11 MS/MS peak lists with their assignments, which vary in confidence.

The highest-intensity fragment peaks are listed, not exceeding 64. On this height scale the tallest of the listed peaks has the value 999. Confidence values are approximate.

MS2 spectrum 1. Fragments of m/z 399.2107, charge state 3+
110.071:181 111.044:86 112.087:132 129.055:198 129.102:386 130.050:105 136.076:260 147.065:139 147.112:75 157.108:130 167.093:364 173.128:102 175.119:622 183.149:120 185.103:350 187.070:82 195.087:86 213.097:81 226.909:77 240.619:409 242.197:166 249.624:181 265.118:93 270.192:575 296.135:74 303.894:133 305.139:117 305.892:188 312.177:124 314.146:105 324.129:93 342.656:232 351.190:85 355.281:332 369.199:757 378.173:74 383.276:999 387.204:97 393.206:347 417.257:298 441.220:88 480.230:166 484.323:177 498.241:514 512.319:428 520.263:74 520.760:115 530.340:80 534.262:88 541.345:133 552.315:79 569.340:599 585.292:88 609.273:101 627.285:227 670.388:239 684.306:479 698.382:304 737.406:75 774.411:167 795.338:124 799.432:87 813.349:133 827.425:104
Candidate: RLLEGEEH(cam)R [75%]; or other [25%]
Labelled peaks:
- b3, 383.276
- y2, 369.199
- y1, 175.119
- b5, 569.340
- b2, 270.192
- y3, 498.241
- y5, 684.306
- b4, 512.319
- y3-H2O(2+), 240.619
- y2(2+), 185.103
- prec-H2O(3+), 393.206
- a3, 355.281
- b6, 698.382
- a6, 670.388
- y5(2+), 342.656
- y4, 627.285
- immonium H, 110.071
- y3(2+), 249.624
- a4, 484.323
- y3-H2O, 480.230
- a2, 242.197
- a5, 541.345
- y6, 813.349
- immonium R-NH3, 112.087
- y1-H2O, 157.108
- y6-H2O, 795.338
- y4-H2O(2+), 305.139
- y4(2+), 314.146
- b7, 827.425
- y4-H2O, 609.273
- internal EH(cam), 324.129
- a7, 799.432
- y2-H2O, 351.190
- internal EG, 187.070
- b5-NH3, 552.315
- y8(2+), 520.263
- internal EH(cam)-CO, 296.135

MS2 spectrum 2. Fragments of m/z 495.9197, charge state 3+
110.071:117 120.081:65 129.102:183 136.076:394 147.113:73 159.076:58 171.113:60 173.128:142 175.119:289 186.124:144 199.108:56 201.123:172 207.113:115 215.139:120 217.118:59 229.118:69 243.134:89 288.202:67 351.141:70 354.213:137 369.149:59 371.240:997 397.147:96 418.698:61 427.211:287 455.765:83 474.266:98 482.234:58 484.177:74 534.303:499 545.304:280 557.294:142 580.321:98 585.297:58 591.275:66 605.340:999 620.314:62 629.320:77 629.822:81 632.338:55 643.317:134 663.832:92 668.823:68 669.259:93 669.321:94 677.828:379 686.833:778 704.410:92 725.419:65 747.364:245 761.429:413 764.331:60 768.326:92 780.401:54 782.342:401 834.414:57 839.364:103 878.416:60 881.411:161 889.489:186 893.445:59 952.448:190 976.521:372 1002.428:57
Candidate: LSGS(fo)HSQGVAYPVR [75%]; or LS(fo)GSHSQGVAYPVR [15%]; or other [10%]
The peaks do not settle the modification site.
Organism: Homo sapiens
Labelled peaks (top candidate):
- y5, 605.340
- y3, 371.240
- y13(2+), 686.833
- y4, 534.303
- y7, 761.429
- b8, 782.342
- immonium Y, 136.076
- y13-H2O(2+), 677.828
- y9, 976.521
- y1, 175.119
- b10, 952.448
- y8, 889.489
- b2, 201.123
- b9, 881.411
- y3(2+), 186.124
- a2, 173.128
- y10(2+), 557.294
- y3-NH3, 354.213
- y12(2+), 643.317
- immonium H, 110.071
- internal SGS(fo)H, 397.147
- y6, 704.410
- internal VA, 171.113
- b8-H2O, 764.331

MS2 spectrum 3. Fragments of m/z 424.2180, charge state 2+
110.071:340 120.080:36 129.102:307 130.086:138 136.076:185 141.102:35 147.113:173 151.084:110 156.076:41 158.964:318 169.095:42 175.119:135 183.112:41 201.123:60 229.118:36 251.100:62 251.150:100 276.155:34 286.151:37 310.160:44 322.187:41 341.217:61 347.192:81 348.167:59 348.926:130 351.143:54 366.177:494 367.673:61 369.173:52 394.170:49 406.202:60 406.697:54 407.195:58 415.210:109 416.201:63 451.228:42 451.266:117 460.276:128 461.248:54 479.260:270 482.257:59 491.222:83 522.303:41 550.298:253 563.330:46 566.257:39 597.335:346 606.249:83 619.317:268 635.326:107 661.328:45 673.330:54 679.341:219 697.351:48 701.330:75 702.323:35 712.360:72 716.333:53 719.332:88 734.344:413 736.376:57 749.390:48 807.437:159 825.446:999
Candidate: LDHLAEK and a sodium ion in place of a proton (+21.982 Da), position not fixed by the fragments [90%]
Labelled peaks:
- b3, 366.177
- y6, 734.344
- immonium H, 110.071
- y1-H2O, 129.102
- b4, 479.260
- y5, 619.317
- b5, 550.298
- y1, 147.113
- y1-NH3, 130.086
- a4, 451.266
- prec-H2O(2+), 415.210
- y6(2+), 367.673
- a2, 201.123
- y4, 482.257
- b3-H2O, 348.167
- b4-H2O, 461.248
- y6-H2O, 716.333
- y3, 369.173
- y5(2+), 310.160
- internal HLA, 322.187
- a5, 522.303
- b2, 229.118

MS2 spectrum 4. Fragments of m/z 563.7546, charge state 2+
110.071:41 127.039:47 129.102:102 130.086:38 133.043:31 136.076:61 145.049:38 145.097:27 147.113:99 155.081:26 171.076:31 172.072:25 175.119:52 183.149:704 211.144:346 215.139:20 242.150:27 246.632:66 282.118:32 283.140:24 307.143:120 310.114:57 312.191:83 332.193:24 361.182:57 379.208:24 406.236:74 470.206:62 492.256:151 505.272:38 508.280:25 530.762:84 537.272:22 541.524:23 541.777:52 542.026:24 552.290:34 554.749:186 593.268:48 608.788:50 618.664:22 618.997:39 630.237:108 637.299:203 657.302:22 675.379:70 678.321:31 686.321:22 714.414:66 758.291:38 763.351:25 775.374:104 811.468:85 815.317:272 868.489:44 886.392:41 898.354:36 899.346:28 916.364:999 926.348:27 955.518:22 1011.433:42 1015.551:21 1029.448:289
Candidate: PLTGQC(cam)YC(cam)K [99%]
Modified residues: carbamidomethylation on C6 and carbamidomethylation on C8 | Cleavages seen: 8 of 8 | Organism: Homo sapiens
Labelled peaks:
- y7, 916.364
- a2, 183.149
- b2, 211.144
- y8, 1029.448
- y6, 815.317
- prec-H2O(2+), 554.749
- y2, 307.143
- y4, 630.237
- y1-H2O, 129.102
- y1, 147.113
- b3, 312.191
- y3, 470.206
- immonium Y, 136.076
- y8-H2O, 1011.433
- y5, 758.291
- y1-NH3, 130.086
- y7-H2O, 898.354
- immonium C(cam), 133.043
- y7-NH3, 899.346
- b6, 657.302
- internal LT, 215.139

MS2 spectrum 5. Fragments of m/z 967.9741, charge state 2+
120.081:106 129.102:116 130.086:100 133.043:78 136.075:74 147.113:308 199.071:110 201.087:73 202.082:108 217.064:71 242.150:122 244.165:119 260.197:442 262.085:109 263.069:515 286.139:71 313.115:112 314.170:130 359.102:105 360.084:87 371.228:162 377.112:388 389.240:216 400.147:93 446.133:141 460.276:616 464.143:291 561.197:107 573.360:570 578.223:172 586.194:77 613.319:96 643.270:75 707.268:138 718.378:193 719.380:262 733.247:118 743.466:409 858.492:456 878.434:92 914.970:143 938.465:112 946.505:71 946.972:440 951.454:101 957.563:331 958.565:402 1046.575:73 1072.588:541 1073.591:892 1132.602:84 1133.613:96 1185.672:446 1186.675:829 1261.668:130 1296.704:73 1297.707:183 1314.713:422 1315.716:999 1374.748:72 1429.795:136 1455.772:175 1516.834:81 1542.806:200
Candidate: M(ox)DN(deam)SRELDVDGIIAEIK [80%]; or M(ox)DNSRELDVDGIIAEIK via the M+1 peak [10%]
A deamidated peptide is hard to tell from a heavier isotope of the unmodified one.
Organism: Homo sapiens
Labelled peaks (top candidate):
- y4, 460.276
- y5, 573.360
- y10, 1072.588
- b2, 263.069
- y8, 858.492
- y11, 1185.672
- y2, 260.197
- y12, 1314.713
- y7, 743.466
- y9 M+1, 958.565
- y9, 957.563
- y1, 147.113
- y3, 389.240
- y3-H2O, 371.228
- internal IAE, 314.170
- b6-NH3, 733.247
- y1-H2O, 129.102
- b2-CH4SO, 199.071
- y1-NH3, 130.086
- b3-H2O, 360.084
- internal AE, 201.087
- y12-H2O, 1296.704
- internal DGI, 286.139

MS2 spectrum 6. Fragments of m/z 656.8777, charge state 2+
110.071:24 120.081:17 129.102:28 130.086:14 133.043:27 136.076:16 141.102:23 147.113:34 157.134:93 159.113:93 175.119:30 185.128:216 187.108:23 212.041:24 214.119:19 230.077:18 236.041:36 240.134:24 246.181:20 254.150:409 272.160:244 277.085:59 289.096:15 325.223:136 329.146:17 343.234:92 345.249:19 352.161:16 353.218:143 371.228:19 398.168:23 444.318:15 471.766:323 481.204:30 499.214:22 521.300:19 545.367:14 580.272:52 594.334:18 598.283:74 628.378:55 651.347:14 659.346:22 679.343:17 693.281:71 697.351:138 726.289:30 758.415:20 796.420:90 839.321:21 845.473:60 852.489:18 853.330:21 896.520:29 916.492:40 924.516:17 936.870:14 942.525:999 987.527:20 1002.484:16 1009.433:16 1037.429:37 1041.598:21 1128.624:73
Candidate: LASVPGS(fo)QTVVVK [80%]; or other [20%]
Labelled peaks:
- y9, 942.525
- b3-H2O, 254.150
- y9(2+), 471.766
- b3, 272.160
- b2, 185.128
- b4-H2O, 353.218
- internal SV-CO, 159.113
- a2, 157.134
- a4, 343.234
- internal PGS(fo)QTV, 598.283
- y11, 1128.624
- y8, 845.473
- y1, 147.113
- y1-H2O, 129.102
- internal PGS(fo)Q, 398.168
- internal SV, 187.108
- internal PGS(fo)QT, 499.214
- y10, 1041.598
- y2, 246.181
- y10(2+), 521.300
- y3, 345.249
- b4, 371.228
- y9-H2O, 924.516
- y4, 444.318
- y5, 545.367
- y1-NH3, 130.086

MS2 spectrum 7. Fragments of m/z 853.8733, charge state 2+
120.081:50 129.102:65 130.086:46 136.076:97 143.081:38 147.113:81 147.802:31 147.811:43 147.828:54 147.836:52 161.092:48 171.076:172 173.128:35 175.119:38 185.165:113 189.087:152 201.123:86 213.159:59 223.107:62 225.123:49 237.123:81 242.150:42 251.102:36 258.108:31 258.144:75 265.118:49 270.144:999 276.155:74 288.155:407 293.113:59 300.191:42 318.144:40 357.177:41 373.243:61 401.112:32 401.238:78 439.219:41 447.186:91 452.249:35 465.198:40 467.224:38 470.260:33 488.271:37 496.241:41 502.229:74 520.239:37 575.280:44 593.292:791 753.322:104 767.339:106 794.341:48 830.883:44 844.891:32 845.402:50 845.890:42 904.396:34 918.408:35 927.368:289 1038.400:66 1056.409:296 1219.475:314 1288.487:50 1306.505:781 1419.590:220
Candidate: STVISYEC(cam)C(pam)PGYEK [90%]
Modified residues: carbamidomethylation on C8 and propionamide on C9 | Cleavages seen: 12 of 13 | Organism: Homo sapiens
Labelled peaks:
- b3-H2O, 270.144
- y5, 593.292
- y10, 1306.505
- b3, 288.155
- y9, 1219.475
- y8, 1056.409
- y7, 927.368
- y11, 1419.590
- b2-H2O, 171.076
- b2, 189.087
- internal VI-CO, 185.165
- y6, 767.339
- immonium Y, 136.076
- internal PGYE, 447.186
- internal TV, 201.123
- y1, 147.113
- b4, 401.238
- y2-H2O, 258.144
- y2, 276.155
- y8-H2O, 1038.400
- y1-H2O, 129.102
- internal SY-CO, 223.107
- a4, 373.243
- internal YE, 293.113
- internal VI, 213.159
- y10-H2O, 1288.487
- internal YE-CO, 265.118
- a2, 161.092
- y1-NH3, 130.086
- y5-H2O, 575.280
- internal VIS, 300.191
- y4, 496.241
- y3, 439.219
- internal PGY, 318.144
- b5, 488.271
- internal SY, 251.102
- internal TV-CO, 173.128
- b5-H2O, 470.260

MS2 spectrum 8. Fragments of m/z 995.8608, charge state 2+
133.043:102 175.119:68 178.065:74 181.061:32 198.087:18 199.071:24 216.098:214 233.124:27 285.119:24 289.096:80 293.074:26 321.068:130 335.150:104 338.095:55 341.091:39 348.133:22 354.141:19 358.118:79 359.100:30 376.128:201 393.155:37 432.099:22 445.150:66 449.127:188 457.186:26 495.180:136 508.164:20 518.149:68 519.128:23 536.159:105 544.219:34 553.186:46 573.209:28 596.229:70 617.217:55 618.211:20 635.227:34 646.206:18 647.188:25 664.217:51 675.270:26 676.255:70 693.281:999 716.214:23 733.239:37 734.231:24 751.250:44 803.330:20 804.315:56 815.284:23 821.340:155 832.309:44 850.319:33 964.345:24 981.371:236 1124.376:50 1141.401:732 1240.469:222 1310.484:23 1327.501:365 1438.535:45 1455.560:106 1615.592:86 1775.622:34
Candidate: SQC(cam)C(cam)QSVC(cam)C(cam)QPTC(cam)C(cam)R [90%]
Modified residues: carbamidomethylation on C3, carbamidomethylation on C4, carbamidomethylation on C8, carbamidomethylation on C9, carbamidomethylation on C13 and carbamidomethylation on C14 | Cleavages seen: 13 of 14
Labelled peaks:
- y5, 693.281
- y8, 1141.401
- y10, 1327.501
- y7, 981.371
- y9, 1240.469
- b2, 216.098
- b3, 376.128
- internal QC(cam)C(cam), 449.127
- y6, 821.340
- y3, 495.180
- internal C(cam)C(cam), 321.068
- y11, 1455.560
- b4, 536.159
- y2, 335.150
- immonium C(cam), 133.043
- y12, 1615.592
- internal QC(cam), 289.096
- b3-H2O, 358.118
- y4, 596.229
- y5-NH3, 676.255
- b4-H2O, 518.149
- y1, 175.119
- y6-NH3, 804.315
- b5, 664.217
- y8-NH3, 1124.376
- y11-NH3, 1438.535
- b6, 751.250
- b7-H2O, 832.309
- b6-H2O, 733.239
- y13, 1775.622
- b7, 850.319
- b3-NH3, 359.100
- internal C(cam)C(cam)-CO, 293.074
- y5-H2O, 675.270
- b5-NH3, 647.188
- b2-NH3, 199.071
- y7-NH3, 964.345
- b6-NH3, 734.231
- b4-NH3, 519.128
- y10-NH3, 1310.484
- a3, 348.133
- y6-H2O, 803.330
- a4, 508.164
- b2-H2O, 198.087
- b5-H2O, 646.206

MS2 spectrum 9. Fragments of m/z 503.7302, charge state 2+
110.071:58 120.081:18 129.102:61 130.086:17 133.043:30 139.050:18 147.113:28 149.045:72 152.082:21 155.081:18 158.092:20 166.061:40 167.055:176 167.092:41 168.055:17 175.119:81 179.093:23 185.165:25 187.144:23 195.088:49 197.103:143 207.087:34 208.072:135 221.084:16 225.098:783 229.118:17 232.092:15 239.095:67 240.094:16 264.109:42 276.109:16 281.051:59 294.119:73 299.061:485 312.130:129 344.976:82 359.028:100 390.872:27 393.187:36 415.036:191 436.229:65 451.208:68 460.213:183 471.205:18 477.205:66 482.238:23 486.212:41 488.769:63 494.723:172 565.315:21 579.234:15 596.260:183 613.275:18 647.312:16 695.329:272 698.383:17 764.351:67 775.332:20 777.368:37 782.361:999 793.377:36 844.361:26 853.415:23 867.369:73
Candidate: SHSVC(cam)GGFR [99%]
Modified residues: carbamidomethylation on C5 | Cleavages seen: 6 of 8
Labelled peaks:
- y7, 782.361
- b2, 225.098
- y6, 695.329
- y8(2+), 460.213
- y5, 596.260
- prec-H2O(2+), 494.723
- a2, 197.103
- b3, 312.130
- y1, 175.119
- b3-H2O, 294.119
- y8-H2O(2+), 451.208
- y7-H2O, 764.351
- y4, 436.229
- immonium H, 110.071
- b4-H2O, 393.187
- b2-H2O, 207.087
- immonium C(cam), 133.043
- y1-NH3, 158.092
- immonium F, 120.081
- y5-NH3, 579.234

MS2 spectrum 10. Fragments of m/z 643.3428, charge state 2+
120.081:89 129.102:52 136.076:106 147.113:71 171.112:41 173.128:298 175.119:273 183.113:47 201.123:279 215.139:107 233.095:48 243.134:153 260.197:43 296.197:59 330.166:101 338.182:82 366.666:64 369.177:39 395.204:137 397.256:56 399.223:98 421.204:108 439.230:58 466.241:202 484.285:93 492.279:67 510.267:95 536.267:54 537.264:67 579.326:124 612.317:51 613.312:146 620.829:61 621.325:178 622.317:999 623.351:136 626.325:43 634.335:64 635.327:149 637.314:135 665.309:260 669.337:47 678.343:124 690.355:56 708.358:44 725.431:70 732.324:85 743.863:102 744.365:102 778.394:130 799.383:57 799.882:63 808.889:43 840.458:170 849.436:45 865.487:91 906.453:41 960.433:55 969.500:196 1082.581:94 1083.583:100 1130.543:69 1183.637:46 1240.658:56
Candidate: LGLDIEIATYR + a sodium ion in place of a proton (+21.982 Da) (site open) [40%]; or other [60%]
Labelled peaks:
- y1, 175.119
- y5, 623.351
- b4, 421.204
- immonium Y, 136.076
- y4, 510.267
- y2, 338.182
- prec-H2O(2+), 634.335
- y3, 439.230
- b2, 171.112

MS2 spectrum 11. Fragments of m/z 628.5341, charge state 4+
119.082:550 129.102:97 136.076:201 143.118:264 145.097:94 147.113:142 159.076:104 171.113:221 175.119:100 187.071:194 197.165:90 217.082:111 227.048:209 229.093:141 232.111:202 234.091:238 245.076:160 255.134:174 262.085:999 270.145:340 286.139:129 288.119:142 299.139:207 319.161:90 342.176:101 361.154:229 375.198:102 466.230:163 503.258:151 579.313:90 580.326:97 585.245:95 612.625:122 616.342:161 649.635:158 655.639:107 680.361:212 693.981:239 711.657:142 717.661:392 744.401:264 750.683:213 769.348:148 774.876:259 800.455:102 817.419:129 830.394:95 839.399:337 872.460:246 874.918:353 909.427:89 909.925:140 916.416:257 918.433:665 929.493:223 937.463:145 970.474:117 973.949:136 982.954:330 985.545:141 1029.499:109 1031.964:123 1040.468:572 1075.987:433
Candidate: TC(cam)VADESAENC(cam)DK(me)SLHTLFGDK [85%]; or other [15%]
Modified residues: carbamidomethylation on C2, carbamidomethylation on C11 and methylation on K13 | Cleavages seen: 15 of 21 | Organism: Homo sapiens
Labelled peaks:
- b2, 262.085
- y16(2+), 918.433
- y18(2+), 1040.468
- y19(2+), 1075.987
- y19(3+), 717.661
- y15(2+), 874.918
- y14(2+), 839.399
- y17(2+), 982.954
- internal VA-CO, 143.118
- y13(2+), 774.876
- y18(3+), 693.981
- a2, 234.091
- b3, 361.154
- internal VA, 171.113
- y20(3+), 750.683
- y6, 680.361
- internal AD, 187.071
- y4, 466.230
- internal DE, 245.076
- internal ESA, 288.119
- y1, 147.113
- y16-NH3(2+), 909.925
- y17-H2O(2+), 973.949
- y7, 817.419
- internal VAD, 286.139
- y18-NH3(2+), 1031.964
- y16(3+), 612.625
- internal ES, 217.082
- y17(3+), 655.639
- internal SA, 159.076
- y10(2+), 580.326
- y1-H2O, 129.102
- y14-H2O(2+), 830.394
- y3, 319.161
- y5, 579.313
- y16-H2O(2+), 909.427

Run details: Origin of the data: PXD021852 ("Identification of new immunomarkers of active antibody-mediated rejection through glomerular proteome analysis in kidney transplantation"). The sample analysed here came from Homo sapiens. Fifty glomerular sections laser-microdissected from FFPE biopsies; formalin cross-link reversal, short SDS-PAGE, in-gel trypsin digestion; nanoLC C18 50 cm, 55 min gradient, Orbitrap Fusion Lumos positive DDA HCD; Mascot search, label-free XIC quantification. Protein cleavage by trypsin. Instrument used: Orbitrap Fusion Lumos.